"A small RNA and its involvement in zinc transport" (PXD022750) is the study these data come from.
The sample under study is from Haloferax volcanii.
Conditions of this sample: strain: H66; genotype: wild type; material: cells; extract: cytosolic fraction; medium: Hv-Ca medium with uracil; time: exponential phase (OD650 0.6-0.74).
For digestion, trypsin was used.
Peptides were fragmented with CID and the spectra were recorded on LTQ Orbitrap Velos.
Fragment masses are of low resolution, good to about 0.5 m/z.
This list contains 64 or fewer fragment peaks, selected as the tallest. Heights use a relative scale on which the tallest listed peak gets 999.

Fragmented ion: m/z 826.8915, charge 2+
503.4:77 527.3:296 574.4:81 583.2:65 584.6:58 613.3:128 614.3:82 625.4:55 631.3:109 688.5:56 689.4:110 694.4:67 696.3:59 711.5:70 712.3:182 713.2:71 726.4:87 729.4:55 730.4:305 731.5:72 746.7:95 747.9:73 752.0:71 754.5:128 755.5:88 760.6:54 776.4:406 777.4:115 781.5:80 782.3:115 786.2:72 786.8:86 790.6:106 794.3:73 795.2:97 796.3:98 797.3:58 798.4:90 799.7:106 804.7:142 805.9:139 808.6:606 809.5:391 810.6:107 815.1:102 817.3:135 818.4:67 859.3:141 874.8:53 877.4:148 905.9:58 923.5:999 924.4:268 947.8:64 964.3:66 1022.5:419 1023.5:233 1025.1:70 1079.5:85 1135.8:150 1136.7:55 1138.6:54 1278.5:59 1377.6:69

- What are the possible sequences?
  TGDDELVFSDAQVTR, very strong, 99%

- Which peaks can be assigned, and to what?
  503.4,y(4)
574.4,y(5)
613.3,b(6)-H2O
631.3,b(6)
689.4,y(6)
712.3,b(7)-H2O
713.2,b(7)-H2O iso1
730.4,b(7)
731.5,b(7) iso1
747.9,y(13)++
776.4,y(7)
777.4,y(7) iso1
877.4,b(8)
923.5,y(8)
924.4,y(8) iso1
964.3,b(9)
1022.5,y(9)
1023.5,y(9) iso1
1079.5,b(10)
1135.8,y(10)
1136.7,y(10) iso1
1278.5,b(12)
1377.6,b(13)

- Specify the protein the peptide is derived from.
  Nascent polypeptide-associated complex protein (nac, A0A8T5C6I8), residues 35 to 49.